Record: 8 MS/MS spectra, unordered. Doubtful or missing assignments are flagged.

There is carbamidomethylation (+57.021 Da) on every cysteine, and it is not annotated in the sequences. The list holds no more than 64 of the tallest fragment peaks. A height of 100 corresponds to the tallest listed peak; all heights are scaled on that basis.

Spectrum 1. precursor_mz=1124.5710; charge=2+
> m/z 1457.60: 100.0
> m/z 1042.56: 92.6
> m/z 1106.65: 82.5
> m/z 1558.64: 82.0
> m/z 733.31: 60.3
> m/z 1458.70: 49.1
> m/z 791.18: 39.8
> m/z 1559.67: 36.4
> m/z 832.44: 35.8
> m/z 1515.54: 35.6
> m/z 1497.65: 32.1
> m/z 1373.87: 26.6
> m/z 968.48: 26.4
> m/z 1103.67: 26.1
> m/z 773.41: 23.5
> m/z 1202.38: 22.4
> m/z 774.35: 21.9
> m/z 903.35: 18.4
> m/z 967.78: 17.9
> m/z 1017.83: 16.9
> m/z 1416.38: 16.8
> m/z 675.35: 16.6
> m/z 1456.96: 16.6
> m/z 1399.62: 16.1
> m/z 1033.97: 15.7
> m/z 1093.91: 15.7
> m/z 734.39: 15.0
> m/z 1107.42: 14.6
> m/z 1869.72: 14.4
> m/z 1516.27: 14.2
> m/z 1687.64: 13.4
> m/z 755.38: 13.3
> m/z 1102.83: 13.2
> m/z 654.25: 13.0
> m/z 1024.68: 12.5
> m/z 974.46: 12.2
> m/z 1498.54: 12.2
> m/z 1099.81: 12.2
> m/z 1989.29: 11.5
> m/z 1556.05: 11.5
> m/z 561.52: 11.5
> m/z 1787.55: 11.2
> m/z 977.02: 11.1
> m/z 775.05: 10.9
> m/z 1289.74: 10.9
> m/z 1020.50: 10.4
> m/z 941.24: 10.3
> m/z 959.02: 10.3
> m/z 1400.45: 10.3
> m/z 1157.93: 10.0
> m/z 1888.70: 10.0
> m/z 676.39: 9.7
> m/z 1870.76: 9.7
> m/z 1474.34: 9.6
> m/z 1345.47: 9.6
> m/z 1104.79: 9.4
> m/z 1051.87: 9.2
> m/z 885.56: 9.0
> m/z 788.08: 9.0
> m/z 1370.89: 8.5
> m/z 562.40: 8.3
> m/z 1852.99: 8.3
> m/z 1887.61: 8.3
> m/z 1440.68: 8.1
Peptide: DVVM[Oxidation]TQTPASVSEP[Oxidation]VGGTVTIK (0.70)
Observed mass: 2247.127 Da
Fragment assignments:
y15	1457.60
y16	1558.64
y15 M+1	1458.70
b7	791.18
y16 M+1	1559.67
y12	1202.38
y8	774.35
y19(2+)	967.78
y20(2+)	1017.83
y7	675.35
b19-H2O	1869.72
b17	1687.64
b9-H2O	941.24
y19-H2O(2+)	959.02
b19 M+1	1888.70
b19	1887.61

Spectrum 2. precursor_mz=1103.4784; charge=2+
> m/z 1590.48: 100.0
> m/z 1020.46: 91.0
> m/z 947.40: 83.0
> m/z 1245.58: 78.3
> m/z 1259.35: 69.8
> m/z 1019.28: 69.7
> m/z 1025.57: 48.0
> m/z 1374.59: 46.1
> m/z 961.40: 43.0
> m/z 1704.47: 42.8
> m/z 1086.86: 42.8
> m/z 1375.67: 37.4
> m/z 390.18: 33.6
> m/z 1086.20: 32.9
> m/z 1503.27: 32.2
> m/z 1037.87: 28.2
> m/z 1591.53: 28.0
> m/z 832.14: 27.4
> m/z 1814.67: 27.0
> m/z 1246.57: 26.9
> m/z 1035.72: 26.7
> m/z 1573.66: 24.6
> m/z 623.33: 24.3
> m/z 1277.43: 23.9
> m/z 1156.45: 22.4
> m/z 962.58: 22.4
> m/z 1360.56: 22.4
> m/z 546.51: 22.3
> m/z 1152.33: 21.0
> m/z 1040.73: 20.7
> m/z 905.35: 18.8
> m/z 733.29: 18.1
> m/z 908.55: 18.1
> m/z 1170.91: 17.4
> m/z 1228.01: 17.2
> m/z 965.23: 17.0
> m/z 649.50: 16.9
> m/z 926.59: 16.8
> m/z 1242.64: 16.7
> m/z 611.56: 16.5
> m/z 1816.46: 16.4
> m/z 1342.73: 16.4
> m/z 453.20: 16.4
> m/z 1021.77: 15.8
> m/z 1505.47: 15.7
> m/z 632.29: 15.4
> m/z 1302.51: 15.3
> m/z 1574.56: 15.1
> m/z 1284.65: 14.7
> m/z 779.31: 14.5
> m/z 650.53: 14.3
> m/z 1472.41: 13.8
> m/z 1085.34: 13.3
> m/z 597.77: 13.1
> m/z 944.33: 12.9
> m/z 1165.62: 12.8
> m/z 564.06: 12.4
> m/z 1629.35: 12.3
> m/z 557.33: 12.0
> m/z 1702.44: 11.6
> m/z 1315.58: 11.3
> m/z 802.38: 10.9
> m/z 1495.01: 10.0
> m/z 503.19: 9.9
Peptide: TSSLNLSEDPE[Methyl]GGGDNNDSQR (0.30); alternatively TSSLNLSED[Methyl]PEGGGDNNDSQR (0.30); alternatively TSSLNLSE[Methyl]DPEGGGDNNDSQR (0.30)
Observed mass: 2204.942 Da
Fragment assignments (top candidate):
y15	1590.48
b9	947.40
y12	1259.35
y10	1019.28
y13	1374.59
y13 M+1	1375.67
y3	390.18
y14	1503.27
y15 M+1	1591.53
b8	832.14
y8	905.35
y6	733.29
b18	1816.46
y9-H2O	944.33
b5	503.19

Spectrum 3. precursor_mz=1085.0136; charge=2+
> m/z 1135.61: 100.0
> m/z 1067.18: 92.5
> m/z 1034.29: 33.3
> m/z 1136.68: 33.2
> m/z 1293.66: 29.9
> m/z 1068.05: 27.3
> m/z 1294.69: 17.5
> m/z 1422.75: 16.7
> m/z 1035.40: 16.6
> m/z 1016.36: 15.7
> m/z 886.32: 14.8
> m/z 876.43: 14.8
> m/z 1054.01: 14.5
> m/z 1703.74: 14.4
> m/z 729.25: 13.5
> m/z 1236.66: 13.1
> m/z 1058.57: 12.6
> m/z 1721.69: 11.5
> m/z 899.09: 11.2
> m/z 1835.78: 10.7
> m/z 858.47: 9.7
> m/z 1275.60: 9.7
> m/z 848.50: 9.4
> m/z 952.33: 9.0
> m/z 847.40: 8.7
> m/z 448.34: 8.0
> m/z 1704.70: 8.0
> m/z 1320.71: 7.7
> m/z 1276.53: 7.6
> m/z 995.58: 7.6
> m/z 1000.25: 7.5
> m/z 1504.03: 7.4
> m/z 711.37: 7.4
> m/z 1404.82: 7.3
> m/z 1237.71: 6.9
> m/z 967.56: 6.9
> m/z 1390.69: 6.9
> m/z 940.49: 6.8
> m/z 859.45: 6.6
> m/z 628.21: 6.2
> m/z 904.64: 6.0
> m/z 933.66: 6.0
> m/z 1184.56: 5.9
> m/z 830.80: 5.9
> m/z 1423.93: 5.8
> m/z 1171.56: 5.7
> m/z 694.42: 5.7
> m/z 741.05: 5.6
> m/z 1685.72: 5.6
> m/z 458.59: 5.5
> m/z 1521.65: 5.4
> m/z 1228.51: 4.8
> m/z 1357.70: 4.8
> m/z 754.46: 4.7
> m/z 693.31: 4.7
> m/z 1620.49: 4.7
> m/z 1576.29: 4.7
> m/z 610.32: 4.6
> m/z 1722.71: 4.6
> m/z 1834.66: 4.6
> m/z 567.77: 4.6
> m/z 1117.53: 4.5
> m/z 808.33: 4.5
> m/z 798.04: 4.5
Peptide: [Acetyl]-AASADSTTEGTPADGFTVLSTK (0.35)
Observed mass: 2168.013 Da
Fragment assignments:
y11	1135.61
b11	1034.29
y11 M+1	1136.68
y13	1293.66
y13 M+1	1294.69
y14	1422.75
b11 M+1	1035.40
b11-H2O	1016.36
b9	876.43
b18-H2O	1703.74
b8-H2O	729.25
y12	1236.66
b18	1721.69
b9-H2O	858.47
y13-H2O	1275.60
a9	848.50
y17-H2O(2+)	847.40
y4	448.34
b18-H2O M+1	1704.70
y13-H2O M+1	1276.53
y14-H2O	1404.82
y12 M+1	1237.71
y9	967.56
y19-H2O(2+)	940.49
b9-H2O M+1	859.45
b7-H2O	628.21
b13-H2O	1184.56
y14 M+1	1423.93
b16	1521.65
b18 M+1	1722.71
y11-H2O	1117.53

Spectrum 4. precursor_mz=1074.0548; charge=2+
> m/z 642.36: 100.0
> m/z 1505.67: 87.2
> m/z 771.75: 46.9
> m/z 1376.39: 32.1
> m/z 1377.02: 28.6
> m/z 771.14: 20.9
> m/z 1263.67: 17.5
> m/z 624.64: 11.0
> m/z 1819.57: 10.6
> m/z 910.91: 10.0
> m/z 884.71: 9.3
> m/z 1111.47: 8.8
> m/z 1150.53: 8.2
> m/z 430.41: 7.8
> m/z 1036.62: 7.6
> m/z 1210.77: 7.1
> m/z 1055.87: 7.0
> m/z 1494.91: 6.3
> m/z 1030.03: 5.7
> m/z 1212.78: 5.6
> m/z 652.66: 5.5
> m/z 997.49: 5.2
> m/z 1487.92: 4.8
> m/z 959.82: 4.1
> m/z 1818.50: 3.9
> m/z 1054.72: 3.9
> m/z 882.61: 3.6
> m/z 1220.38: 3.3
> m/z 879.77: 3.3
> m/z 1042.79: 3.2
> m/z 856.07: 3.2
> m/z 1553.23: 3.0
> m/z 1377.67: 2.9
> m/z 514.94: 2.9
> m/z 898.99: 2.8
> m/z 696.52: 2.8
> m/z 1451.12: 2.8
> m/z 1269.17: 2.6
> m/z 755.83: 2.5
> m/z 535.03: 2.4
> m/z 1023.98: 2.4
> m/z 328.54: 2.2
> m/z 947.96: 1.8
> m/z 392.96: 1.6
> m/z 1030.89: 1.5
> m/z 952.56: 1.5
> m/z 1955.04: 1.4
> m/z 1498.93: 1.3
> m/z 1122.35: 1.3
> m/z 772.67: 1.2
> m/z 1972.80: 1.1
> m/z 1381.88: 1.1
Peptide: [Acetyl]-FLEVQYLTGGLIEPDTPGR (0.90)
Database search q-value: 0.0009
Observed mass: 2146.095 Da
Fragment assignments:
y6	642.36
b13	1505.67
y7	771.75
b12	1377.02
b11	1263.67
y8	884.71
y11	1111.47
b10	1150.53
y4	430.41
y12	1212.78
y9	997.49
b13-H2O	1487.92
y10	1054.72
b18-H2O	1955.04
y7 M+1	772.67

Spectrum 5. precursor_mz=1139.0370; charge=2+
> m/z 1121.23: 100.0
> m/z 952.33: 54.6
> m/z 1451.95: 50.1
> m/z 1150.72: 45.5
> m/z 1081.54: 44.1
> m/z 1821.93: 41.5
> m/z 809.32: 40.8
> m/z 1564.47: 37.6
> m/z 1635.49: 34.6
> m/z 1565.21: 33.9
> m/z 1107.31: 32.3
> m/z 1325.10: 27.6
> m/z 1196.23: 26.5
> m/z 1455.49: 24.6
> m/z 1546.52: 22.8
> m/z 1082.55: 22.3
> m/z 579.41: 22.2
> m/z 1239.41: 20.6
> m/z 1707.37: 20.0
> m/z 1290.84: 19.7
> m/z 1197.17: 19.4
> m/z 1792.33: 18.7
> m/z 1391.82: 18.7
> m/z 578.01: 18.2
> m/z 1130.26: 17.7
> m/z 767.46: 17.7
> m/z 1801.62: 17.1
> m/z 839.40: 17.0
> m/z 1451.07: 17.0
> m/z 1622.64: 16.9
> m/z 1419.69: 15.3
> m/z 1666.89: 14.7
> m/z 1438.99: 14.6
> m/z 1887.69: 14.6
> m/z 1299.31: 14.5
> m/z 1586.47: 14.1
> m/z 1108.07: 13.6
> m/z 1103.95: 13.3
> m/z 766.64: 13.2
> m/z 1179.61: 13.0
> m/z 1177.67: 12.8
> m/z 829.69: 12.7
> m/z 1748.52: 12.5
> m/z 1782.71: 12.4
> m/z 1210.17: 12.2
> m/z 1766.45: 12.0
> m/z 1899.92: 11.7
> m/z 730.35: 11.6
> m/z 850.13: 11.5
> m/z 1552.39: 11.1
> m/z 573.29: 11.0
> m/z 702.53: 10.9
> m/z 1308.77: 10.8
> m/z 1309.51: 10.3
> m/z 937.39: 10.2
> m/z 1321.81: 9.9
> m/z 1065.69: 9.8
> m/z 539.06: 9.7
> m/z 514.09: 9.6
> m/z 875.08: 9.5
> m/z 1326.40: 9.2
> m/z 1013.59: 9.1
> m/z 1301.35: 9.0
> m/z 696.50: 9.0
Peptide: NNNIDAAIE[Methyl]NIENM[Oxidation]LTSENK (0.85)
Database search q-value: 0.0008
Observed mass: 2276.059 Da
Fragment assignments:
y8	952.33
y12	1451.95
y9	1081.54
y16	1821.93
b8-NH3	809.32
y13	1564.47
y14	1635.49
y9 M+1	1082.55
y5	578.01
prec-H2O(2+)	1130.26
b17	1887.69
b14	1586.47
b11-NH3	1179.61
b16-H2O	1782.71

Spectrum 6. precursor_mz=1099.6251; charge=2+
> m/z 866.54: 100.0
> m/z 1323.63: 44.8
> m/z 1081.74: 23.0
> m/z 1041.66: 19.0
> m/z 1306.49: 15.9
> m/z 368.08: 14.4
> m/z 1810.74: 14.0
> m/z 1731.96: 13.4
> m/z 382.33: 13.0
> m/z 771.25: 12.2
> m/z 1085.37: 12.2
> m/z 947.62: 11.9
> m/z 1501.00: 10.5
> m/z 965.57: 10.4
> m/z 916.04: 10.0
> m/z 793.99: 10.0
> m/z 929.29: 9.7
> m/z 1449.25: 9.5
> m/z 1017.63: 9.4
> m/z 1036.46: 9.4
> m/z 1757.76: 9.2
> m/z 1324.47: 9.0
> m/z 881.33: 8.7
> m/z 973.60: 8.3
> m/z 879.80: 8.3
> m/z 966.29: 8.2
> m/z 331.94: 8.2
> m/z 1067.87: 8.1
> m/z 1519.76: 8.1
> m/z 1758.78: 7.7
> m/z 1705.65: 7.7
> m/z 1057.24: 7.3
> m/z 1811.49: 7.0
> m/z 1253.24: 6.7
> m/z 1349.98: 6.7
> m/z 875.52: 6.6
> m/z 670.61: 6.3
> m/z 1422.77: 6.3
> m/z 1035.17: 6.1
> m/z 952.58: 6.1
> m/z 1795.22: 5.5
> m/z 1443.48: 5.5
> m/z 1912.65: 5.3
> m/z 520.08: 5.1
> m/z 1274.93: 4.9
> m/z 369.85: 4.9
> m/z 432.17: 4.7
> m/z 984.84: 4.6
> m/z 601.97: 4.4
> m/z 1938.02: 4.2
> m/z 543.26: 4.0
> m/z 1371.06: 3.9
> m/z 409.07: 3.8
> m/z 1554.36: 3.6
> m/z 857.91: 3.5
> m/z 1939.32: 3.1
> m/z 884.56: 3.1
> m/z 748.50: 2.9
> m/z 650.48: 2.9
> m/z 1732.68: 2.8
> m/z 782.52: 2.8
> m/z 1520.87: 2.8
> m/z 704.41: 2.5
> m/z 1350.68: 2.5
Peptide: [Delta:H(2)C(2)]-LIDVPDPVPALDLGQQLQLK (0.40)
Observed mass: 2197.236 Da
Fragment assignments:
y16(2+)	866.54
y12	1323.63
y12-NH3	1306.49
b3	368.08
b17	1810.74
y16	1731.96
y17(2+)	916.04
y12 M+1	1324.47
y18(2+)	973.60
y14	1519.76
b8	875.52
y13	1422.77
a7	748.50
y14 M+1	1520.87

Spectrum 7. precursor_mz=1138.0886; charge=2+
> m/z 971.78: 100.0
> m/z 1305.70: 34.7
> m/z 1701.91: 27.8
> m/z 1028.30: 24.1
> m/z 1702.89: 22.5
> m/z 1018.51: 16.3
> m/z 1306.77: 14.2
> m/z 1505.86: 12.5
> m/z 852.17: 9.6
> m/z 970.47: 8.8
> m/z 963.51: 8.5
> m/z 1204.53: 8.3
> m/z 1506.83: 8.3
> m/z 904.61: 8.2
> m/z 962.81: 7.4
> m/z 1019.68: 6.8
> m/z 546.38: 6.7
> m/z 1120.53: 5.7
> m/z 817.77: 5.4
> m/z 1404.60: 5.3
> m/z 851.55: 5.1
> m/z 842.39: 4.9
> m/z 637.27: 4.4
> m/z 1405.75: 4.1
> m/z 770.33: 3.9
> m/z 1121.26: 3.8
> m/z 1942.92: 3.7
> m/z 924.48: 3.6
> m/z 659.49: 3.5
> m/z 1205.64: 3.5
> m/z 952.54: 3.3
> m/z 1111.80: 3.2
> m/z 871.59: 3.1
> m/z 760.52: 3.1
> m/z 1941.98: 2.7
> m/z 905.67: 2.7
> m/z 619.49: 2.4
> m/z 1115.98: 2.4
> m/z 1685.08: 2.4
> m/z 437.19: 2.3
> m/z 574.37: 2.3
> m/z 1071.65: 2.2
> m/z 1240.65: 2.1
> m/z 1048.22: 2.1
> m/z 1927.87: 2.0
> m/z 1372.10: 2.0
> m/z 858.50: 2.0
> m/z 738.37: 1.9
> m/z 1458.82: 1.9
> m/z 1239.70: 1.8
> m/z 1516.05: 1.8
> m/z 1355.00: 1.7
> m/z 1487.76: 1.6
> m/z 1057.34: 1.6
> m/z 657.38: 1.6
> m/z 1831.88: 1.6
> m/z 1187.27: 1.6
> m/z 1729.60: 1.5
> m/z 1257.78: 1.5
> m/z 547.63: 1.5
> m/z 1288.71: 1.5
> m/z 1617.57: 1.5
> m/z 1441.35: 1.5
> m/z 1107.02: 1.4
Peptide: GYLPE[Methyl]PVTVTWNSGTLTNGVR (0.90)
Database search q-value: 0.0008
Observed mass: 2274.163 Da
Fragment assignments:
y18(2+)	971.78
y12	1305.70
y16	1701.91
y19(2+)	1028.30
y16 M+1	1702.89
y10	1018.51
y12 M+1	1306.77
y14	1505.86
b9	970.47
y11	1204.53
y14 M+1	1506.83
y9	904.61
y10 M+1	1019.68
y13	1404.60
y16(2+)	851.55
y13 M+1	1405.75
b7	770.33
y18 M+1	1942.92
y6	659.49
y11 M+1	1205.64
b9-H2O	952.54
b8	871.59
y7	760.52
y18	1941.98
y9 M+1	905.67
y16-NH3	1685.08
b5	574.37
b10	1071.65
b11-NH3	1240.65
b18-NH3	1927.87
b13	1458.82
b11-H2O	1239.70

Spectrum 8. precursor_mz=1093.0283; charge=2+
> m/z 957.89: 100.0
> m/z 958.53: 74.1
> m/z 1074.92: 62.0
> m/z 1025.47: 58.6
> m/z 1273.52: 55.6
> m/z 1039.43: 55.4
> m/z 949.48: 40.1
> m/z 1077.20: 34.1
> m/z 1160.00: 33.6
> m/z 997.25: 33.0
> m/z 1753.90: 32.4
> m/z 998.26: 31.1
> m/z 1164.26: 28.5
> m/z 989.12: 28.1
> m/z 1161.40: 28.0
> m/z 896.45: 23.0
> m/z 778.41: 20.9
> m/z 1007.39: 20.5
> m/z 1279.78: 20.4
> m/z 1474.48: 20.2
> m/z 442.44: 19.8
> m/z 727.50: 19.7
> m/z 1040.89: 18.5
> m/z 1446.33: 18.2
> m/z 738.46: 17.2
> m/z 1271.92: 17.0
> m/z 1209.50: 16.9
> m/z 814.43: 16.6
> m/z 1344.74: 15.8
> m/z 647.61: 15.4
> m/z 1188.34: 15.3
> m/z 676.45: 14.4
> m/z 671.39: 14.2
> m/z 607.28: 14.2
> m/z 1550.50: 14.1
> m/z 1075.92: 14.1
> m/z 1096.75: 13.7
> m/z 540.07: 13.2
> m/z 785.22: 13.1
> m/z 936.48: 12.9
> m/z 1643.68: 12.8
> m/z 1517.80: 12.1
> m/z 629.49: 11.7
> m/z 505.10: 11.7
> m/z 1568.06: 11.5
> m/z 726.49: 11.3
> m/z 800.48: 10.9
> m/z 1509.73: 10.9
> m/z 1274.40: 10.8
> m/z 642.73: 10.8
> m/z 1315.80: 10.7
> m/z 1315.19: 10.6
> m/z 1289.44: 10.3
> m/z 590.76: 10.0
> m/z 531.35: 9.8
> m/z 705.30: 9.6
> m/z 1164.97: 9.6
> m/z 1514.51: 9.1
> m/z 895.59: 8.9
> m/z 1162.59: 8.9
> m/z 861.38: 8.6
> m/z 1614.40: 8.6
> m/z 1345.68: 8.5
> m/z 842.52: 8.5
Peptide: GNVPSSELQIYTW[Oxidation]M[Oxidation]DATLK (0.70)
Observed mass: 2184.042 Da
Fragment assignments:
y16(2+)	957.89
b10	1025.47
y10	1273.52
y8	997.25
b15	1753.90
y7	896.45
b10-H2O or y17(2+)	1007.39
b11	1188.34
b7	671.39
y13	1643.68
y10 M+1	1274.40
b12	1289.44
y12	1514.51

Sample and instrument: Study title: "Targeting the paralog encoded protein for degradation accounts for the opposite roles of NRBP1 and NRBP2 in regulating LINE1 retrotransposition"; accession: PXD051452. The sample was prepared from Homo sapiens. Cleaved with trypsin. Low-resolution MS/MS; allow 0.5 m/z on fragment masses.